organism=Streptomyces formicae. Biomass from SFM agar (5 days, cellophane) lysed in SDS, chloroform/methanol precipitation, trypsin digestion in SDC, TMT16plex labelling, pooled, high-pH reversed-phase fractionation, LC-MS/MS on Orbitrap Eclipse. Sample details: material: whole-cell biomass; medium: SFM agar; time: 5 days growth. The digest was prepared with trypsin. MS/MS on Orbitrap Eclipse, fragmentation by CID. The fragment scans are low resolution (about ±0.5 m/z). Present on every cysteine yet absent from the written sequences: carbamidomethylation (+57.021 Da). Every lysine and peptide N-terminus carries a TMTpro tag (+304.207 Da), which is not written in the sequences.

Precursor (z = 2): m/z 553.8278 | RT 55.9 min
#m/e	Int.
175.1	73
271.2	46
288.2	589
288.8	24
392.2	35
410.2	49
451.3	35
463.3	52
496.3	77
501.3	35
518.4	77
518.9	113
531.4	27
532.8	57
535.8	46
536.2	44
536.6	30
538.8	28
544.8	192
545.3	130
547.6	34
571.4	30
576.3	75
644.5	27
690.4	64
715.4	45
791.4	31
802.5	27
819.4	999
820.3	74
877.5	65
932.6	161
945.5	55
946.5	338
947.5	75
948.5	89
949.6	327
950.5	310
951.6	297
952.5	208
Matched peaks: 175.1: y1, 288.2: y2, 531.4: y4, 644.5: y5, 715.4: y6, 392.2: b1, 463.3: b2, 576.3: b3, 690.4: b4, 819.4: b5, 932.6: b6, 271.2: y2-NH3, 802.5: b5-NH3, 791.4: a5, 544.8: p-H2O^2, 820.3: b5 isotope
Top hit: SALNELR (prob. 99%)
Modifications: only the fixed ones
Elemental formula: C41[13C]7H84N12[15N]2O15
Calculated mass: 1105.6416 Da
Mass error: -0.5 ppm
Bonds covered: 6 of 6
Order not shown by the fragments: none